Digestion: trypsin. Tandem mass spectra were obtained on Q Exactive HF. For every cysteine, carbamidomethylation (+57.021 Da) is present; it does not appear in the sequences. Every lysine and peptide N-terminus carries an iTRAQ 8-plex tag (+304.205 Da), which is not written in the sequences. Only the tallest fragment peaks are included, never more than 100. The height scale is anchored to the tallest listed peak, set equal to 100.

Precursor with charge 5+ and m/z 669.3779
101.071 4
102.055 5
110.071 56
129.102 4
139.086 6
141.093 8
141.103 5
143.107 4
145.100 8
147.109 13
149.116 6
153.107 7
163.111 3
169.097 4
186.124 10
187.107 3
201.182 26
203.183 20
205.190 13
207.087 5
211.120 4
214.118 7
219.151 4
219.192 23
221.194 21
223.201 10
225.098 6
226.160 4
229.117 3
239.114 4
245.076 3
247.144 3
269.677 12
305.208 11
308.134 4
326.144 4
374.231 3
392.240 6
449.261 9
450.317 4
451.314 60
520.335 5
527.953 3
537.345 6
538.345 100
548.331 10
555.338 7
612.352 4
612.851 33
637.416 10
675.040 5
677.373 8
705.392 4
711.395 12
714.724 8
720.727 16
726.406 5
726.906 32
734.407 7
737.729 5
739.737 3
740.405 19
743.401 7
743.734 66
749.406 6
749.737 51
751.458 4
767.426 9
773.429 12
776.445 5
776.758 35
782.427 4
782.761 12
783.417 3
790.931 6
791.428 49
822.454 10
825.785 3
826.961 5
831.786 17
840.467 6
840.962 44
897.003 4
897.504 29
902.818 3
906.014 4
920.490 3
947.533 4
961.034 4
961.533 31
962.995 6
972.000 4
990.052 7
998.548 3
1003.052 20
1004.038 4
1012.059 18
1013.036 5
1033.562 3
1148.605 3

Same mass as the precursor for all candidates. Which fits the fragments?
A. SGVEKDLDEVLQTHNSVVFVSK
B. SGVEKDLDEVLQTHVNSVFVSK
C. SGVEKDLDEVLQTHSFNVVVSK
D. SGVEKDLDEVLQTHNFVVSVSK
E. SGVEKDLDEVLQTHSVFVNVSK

SGVEKDLDEVLQTHSVFVNVSK, listed as E. Matched b and y ion counts: 20 for A, 20 for B, 21 for C, 20 for D and 24 for E.

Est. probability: 99%
Peak identities: 451.314 -> y1 | 226.160 -> y1^2 | 538.345 -> y2 | 269.677 -> y2^2 | 637.416 -> y3 | 751.458 -> y4 | 711.395 -> y10^2 | 392.240 -> b1 | 449.261 -> b2 | 548.331 -> b3 | 677.373 -> b4 | 555.338 -> b5^2 | 612.851 -> b6^2 | 726.906 -> b8^2 | 791.428 -> b9^2 | 840.962 -> b10^2 | 897.504 -> b11^2 | 961.533 -> b12^2 | 1012.059 -> b13^2 | 720.727 -> b14^3 | 749.737 -> b15^3 | 782.761 -> b16^3 | 831.786 -> b17^3 | 902.818 -> b19^3 | 782.427 -> b9-H2O^2 | 1003.052 -> b13-H2O^2 | 520.335 -> a3 | 169.097 -> internal SV-H2O | 186.124 -> internal VN-CO | 187.107 -> internal SV | 207.087 -> internal HS-H2O | 211.120 -> internal TH-CO | 214.118 -> internal VN | 225.098 -> internal HS | 229.117 -> internal VE | 239.114 -> internal TH | 245.076 -> internal DE | 247.144 -> internal VF | 308.134 -> internal THS-H2O | 326.144 -> internal THS | 776.445 -> internal VEKD | 101.071 -> Q immonium | 102.055 -> E immonium | 110.071 -> H immonium | 305.208 -> whole tag